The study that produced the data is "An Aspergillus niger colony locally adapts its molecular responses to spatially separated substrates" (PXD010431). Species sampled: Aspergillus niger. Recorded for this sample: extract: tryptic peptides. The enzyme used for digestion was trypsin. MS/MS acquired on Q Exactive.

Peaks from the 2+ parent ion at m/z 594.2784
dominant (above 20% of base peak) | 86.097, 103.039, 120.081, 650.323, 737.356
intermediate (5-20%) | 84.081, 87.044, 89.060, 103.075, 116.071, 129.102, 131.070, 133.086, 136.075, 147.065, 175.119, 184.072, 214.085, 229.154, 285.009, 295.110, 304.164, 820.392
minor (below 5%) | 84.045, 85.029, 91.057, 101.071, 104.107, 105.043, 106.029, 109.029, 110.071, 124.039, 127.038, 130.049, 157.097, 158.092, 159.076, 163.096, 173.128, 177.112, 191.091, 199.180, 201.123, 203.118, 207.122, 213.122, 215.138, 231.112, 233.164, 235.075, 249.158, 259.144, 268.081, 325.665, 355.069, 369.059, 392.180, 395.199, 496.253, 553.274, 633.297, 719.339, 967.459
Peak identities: 120.08 F immonium, 129.10 a2, 136.08 Y immonium, 157.10 b2, 158.09 y1-NH3, 175.12 y1, 304.16 b3, 325.67 y6^2, 395.20 y3, 496.25 y4, 553.27 y5, 633.30 y6-NH3, 650.32 y6, 719.34 y7-H2O, 737.36 y7, 820.39 y8-CH4SO, 967.46 y9-CH4SO
Hits:
1. GVFM[+15.9949]SPGTGYR [high, 99%]
Explained intensity: 33% | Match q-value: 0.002 | Observed mass: 1186.542 Da | Peptide ends: one end was not made by the enzyme | Stretches of unproven order: G1-V2, G9-Y10